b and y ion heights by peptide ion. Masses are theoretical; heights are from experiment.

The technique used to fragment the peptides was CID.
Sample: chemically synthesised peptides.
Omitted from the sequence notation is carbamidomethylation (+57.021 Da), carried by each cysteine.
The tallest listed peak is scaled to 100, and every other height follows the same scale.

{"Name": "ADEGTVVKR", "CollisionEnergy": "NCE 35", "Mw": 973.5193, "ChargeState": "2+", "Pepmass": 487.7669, "productMz": [394.735, 402.282, 330.214, 501.351, 175.119, 303.214, 373.135, 316.114, 474.183, 659.420, 602.398, 452.248, 788.462, 800.415, 301.703, 251.179, 573.251, 187.071, 672.320], "i": [100, 67, 55, 46, 43, 31, 26, 21, 20, 18, 17, 15, 13, 12, 8, 6, 5, 3, 3], "assignment": ["y7²⁺", "y3", "y6²⁺", "y4", "y1", "y2", "b4", "b3", "b5", "y6", "y5", "y8²⁺", "y7", "b8", "y5²⁺", "y4²⁺", "b6", "b2", "b7"]}

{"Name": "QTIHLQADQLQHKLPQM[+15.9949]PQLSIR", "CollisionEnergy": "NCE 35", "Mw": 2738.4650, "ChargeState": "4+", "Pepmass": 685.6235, "productMz": [907.463, 713.430, 611.677, 732.411, 754.079, 799.766, 543.292, 650.019, 357.219, 796.440, 488.319, 488.610, 860.466, 568.991, 616.378, 716.385, 676.355, 1085.577, 430.737, 789.086, 627.343, 584.657, 1130.615, 974.525, 771.413, 638.836, 574.807, 518.265, 375.235, 940.510, 751.392, 855.792, 876.481, 827.955, 917.012, 721.399, 593.341, 514.611, 552.306, 852.983, 343.198, 708.705, 1035.522, 480.257, 442.924, 1126.584, 471.913, 297.174, 361.203, 988.524, 396.722, 1198.661, 288.203, 308.692, 1276.664, 1226.642, 1148.606, 792.436, 230.114, 1654.902], "i": [100, 84, 76, 46, 44, 39, 28, 28, 27, 20, 15, 15, 15, 13, 13, 12, 11, 10, 10, 10, 8, 8, 7, 7, 7, 7, 6, 6, 6, 5, 5, 5, 5, 5, 5, 5, 4, 4, 3, 3, 3, 2, 2, 2, 2, 2, 2, 2, 2, 2, 2, 1, 1, 1, 1, 1, 1, 1, 1, 1], "assignment": ["b8", "y6", "y15³⁺", "y12²⁺", "y19³⁺", "y20³⁺", "y9²⁺", "y16³⁺", "y6²⁺", "y13²⁺", "y4", "y12³⁺", "y7", "y14³⁺", "y5", "y18³⁺", "b17³⁺", "y9", "y7²⁺", "b20³⁺", "b16³⁺", "b15³⁺", "y19²⁺", "y16²⁺", "b13²⁺", "b11²⁺", "b10²⁺", "b9²⁺", "y3", "b16²⁺", "b19³⁺", "b22³⁺", "b15²⁺", "b14²⁺", "y15²⁺", "b6", "b5", "b13³⁺", "b14³⁺", "y14²⁺", "b3", "b18³⁺", "b9", "b4", "y11³⁺", "b19²⁺", "b12³⁺", "b5²⁺", "b6²⁺", "y8", "b7²⁺", "y10", "y2", "y5²⁺", "b11", "b21²⁺", "b10", "b7", "b2", "b14"]}

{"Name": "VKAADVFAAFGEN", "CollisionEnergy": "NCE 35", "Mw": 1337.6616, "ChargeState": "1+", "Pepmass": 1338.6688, "productMz": [1020.551, 1206.615, 873.483, 802.446, 1077.573, 731.409, 854.404, 584.340, 755.336, 485.272, 969.431, 537.230, 466.193, 608.267, 1239.600, 1111.505, 1040.468], "i": [100, 90, 65, 38, 27, 24, 7, 7, 5, 4, 3, 2, 2, 2, 1, 1, 1], "assignment": ["b10", "b12", "b9", "b8", "b11", "b7", "y8", "b6", "y7", "b5", "y9", "y5", "y4", "y6", "y12", "y11", "y10"]}

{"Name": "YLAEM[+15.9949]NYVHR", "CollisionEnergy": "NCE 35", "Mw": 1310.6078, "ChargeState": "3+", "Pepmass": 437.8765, "productMz": [574.779, 277.155, 411.246, 312.178, 348.192, 738.313, 175.119, 688.353, 901.376, 287.658, 835.388, 344.680, 569.255, 624.270, 206.127, 156.593, 1000.444, 964.431, 1035.468], "i": [100, 100, 29, 16, 8, 8, 6, 4, 2, 2, 2, 2, 2, 2, 1, 1, 1, 1, 1], "assignment": ["y9²⁺", "b2", "y3", "y2", "b3", "b6", "y1", "y5", "b7", "y4²⁺", "y6", "y5²⁺", "b9²⁺", "b5", "y3²⁺", "y2²⁺", "b8", "y7", "y8"]}

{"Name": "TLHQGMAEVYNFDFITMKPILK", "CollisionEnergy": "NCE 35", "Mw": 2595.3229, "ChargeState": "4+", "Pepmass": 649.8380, "productMz": [815.439, 733.907, 864.973, 484.237, 868.398, 576.985, 676.886, 543.962, 929.495, 434.703, 470.334, 739.356, 967.467, 565.769, 603.352, 965.013, 622.790, 668.318, 817.413, 545.838, 370.181, 352.198, 696.324, 687.358, 753.838, 830.517, 334.663, 415.762, 537.278, 749.051, 472.304, 480.257, 451.593, 1130.530, 260.197, 779.718, 365.238, 402.570, 643.678, 729.469, 215.139, 827.372, 1090.669, 883.914, 943.601, 269.143, 1225.616, 373.281], "i": [100, 40, 30, 18, 15, 15, 15, 14, 10, 10, 8, 8, 7, 7, 5, 5, 4, 4, 3, 2, 2, 2, 1, 1, 1, 1, 1, 1, 1, 1, 1, 1, 1, 1, 1, 1, 1, 1, 1, 1, 1, 1, 1, 1, 1, 1, 1, 1], "assignment": ["y13²⁺", "y12²⁺", "y14²⁺", "b9²⁺", "b8", "y14³⁺", "y11²⁺", "y13³⁺", "y15²⁺", "b8²⁺", "y4", "b7", "b9", "b10²⁺", "y10²⁺", "y16²⁺", "b11²⁺", "b6", "b21³⁺", "y9²⁺", "b7²⁺", "b3", "b12²⁺", "y17³⁺", "b13²⁺", "y7", "b6²⁺", "y7²⁺", "b5", "y19³⁺", "y8²⁺", "b4", "y11³⁺", "b10", "y2", "b20³⁺", "y6²⁺", "y10³⁺", "y16³⁺", "y6", "b2", "b14²⁺", "y9", "b15²⁺", "y8", "b5²⁺", "b21²⁺", "y3"]}

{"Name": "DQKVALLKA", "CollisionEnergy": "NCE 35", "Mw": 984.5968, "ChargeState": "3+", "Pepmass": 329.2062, "productMz": [222.663, 444.318, 258.181, 371.763, 372.188, 515.355, 271.650, 542.293, 471.256, 244.093, 331.234, 218.150, 435.792, 307.715, 236.132, 448.782, 166.121, 384.734, 614.424, 655.377, 186.598, 768.461], "i": [100, 99, 98, 56, 42, 41, 31, 29, 27, 19, 16, 14, 7, 6, 5, 4, 3, 3, 2, 1, 1, 1], "assignment": ["y4²⁺", "y4", "y5²⁺", "y7²⁺", "b3", "y5", "b5²⁺", "b5", "b4", "b2", "y3", "y2", "y8²⁺", "y6²⁺", "b4²⁺", "b8²⁺", "y3²⁺", "b7²⁺", "y6", "b6", "b3²⁺", "b7"]}